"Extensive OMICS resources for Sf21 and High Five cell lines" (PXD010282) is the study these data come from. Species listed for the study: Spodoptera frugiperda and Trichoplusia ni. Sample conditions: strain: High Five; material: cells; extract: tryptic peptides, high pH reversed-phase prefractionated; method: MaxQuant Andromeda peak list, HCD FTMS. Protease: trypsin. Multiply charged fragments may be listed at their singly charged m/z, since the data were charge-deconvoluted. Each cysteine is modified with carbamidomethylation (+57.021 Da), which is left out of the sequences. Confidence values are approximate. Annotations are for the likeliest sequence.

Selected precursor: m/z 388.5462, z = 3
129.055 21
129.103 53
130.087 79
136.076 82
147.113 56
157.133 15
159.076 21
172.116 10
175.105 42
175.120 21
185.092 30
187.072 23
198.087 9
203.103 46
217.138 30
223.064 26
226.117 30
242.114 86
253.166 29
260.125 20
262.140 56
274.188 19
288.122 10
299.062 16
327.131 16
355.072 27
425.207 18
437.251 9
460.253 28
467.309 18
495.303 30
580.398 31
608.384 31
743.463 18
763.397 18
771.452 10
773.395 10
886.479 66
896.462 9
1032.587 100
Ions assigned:
mz,ion
147.113,y1 +K
262.140,y2 +D
425.207,y3 +Y
763.397,y6 +PQL
460.253,y7 2+ +R
1032.587,y8 +L
129.103,y1-H2O
130.087,y1-NH3
217.138,a2
495.303,int LRPQ
136.076,imm(Y)
Proposed peptide: MLRPQLYDK (99%)
Chemical formula: C52H86N14O14S
Source protein: Methyltransferase NSUN6 isoform X1 (LOC113498851, A0A7E5W2R4)
Position in protein: 146-154
Protein's organism: Trichoplusia ni
Order not shown by the fragments: P4-L6